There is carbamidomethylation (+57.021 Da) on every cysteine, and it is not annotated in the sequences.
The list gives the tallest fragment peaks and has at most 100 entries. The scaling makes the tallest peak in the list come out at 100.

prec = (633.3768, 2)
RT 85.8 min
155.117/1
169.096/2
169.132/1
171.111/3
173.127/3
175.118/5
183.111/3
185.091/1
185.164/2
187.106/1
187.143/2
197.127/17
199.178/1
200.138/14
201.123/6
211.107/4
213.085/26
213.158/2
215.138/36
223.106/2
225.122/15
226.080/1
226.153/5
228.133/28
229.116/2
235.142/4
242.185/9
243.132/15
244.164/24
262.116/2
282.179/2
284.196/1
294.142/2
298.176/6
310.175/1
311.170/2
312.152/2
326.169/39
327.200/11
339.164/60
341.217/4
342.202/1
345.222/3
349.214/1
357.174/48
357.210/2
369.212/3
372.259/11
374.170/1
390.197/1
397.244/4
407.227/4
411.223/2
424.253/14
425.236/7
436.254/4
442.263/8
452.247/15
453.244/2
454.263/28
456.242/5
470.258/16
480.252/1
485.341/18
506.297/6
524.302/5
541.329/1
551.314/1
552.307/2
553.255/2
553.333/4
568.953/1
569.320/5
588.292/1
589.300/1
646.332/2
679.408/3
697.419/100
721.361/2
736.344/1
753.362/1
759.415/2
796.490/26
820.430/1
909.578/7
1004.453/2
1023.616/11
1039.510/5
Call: unknown

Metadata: The digesting enzyme was trypsin. The instrument in this experiment was Q Exactive.